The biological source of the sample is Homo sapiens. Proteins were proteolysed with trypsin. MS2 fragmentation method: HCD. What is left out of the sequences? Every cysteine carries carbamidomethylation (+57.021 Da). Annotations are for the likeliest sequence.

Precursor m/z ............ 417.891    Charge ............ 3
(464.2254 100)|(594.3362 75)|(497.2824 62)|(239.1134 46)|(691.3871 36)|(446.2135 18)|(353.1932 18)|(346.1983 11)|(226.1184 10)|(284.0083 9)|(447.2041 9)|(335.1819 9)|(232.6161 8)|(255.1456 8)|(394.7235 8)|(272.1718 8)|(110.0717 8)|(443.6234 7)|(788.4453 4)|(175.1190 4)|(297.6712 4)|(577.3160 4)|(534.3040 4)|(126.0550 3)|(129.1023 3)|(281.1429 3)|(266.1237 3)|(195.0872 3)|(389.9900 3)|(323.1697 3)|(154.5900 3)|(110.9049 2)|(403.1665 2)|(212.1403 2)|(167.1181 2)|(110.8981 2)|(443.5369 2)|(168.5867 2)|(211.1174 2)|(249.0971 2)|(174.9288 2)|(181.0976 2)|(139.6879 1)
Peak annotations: immonium H (110.0717) | b3++ (168.5867) | y1 (175.1190) | a2 (211.1174) | int(PQ) (226.1184) | b4++ (232.6161) | b2 (239.1134) | y2-NH3 (255.1456) | y2 (272.1718) | b5++ (281.1429) | y5++ (297.6712) | int(PQP) (323.1697) | y6++ (346.1983) | y7++ (394.7235) | b4-H2O (446.2135) | b4 (464.2254) | y4 (497.2824) | y5 (594.3362) | y6 (691.3871) | y7 (788.4453)
Sequences that fit:
1. HTPQPPPPQPR | 99%
Modified residues: none
Elemental formula: C56H86N18O15
Bond coverage: 8 of 10
From protein: Fibrosin-1-like protein (FBRSL1, Q9HCM7)